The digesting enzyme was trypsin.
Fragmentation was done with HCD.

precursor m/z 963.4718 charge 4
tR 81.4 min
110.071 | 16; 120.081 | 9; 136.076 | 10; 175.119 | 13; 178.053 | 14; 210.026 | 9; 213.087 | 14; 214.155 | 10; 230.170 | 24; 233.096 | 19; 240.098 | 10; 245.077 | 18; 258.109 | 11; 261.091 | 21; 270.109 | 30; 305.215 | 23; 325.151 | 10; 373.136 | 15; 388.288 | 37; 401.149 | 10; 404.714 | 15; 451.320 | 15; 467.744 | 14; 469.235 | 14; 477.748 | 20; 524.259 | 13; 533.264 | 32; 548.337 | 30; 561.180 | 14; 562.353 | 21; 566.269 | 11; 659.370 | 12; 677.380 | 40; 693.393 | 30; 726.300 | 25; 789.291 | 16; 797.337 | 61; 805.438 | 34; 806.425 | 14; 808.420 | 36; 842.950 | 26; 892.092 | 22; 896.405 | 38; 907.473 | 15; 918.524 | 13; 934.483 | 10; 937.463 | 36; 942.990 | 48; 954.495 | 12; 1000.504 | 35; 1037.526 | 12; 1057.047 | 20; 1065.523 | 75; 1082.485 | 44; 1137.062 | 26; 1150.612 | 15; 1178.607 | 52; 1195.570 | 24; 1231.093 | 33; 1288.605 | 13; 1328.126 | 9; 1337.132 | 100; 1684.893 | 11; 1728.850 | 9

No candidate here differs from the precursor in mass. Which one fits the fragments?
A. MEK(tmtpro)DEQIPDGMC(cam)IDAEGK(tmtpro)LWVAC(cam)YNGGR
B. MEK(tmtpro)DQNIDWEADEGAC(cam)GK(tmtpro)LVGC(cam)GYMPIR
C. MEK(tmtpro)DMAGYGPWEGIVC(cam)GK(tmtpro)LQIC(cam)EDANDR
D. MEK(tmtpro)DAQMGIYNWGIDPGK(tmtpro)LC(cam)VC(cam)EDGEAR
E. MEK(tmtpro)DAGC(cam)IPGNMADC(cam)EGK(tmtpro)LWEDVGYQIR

A fits best. Matched b and y ion counts: 26 for A, 6 for B, 5 for C, 6 for D and 5 for E.

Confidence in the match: 0.99
Ion assignments: {"136.08": "imm. Y", "175.12": "y1", "213.09": "int. PD", "233.10": "a2", "240.10": "int. EQ-H2O", "245.08": "int. DE", "258.11": "int. EQ", "261.09": "b2", "270.11": "int. PDG", "305.22": "intact tag", "373.14": "int. DEQ", "401.15": "int. PDGM", "404.71": "b4(2+)", "469.24": "b5(2+)", "524.26": "b6-H2O(2+)", "533.26": "b6(2+)", "548.34": "int. K(tmtpro)D", "561.18": "int. PDGMC(cam)", "562.35": "int. EK(tmtpro)", "566.27": "y5", "659.37": "int. EK(tmtpro)D-H2O", "677.38": "int. EK(tmtpro)D", "693.39": "b3", "726.30": "y6", "797.34": "y7", "805.44": "int. K(tmtpro)DEQ", "806.43": "int. EK(tmtpro)DE", "808.42": "b4", "842.95": "y12(2+)", "896.41": "y8", "907.47": "y13(2+)", "934.48": "y14-NH3(2+)", "937.46": "b5", "942.99": "y14(2+)", "1000.50": "y15(2+)", "1037.53": "a6", "1057.05": "y16(2+)", "1065.52": "b6", "1082.49": "y9", "1137.06": "y17(2+)", "1150.61": "a7", "1178.61": "b7", "1195.57": "y10", "1231.09": "y19(2+)", "1288.61": "y20(2+)", "1328.13": "y21-H2O(2+)", "1337.13": "y21(2+)", "1684.89": "y12"}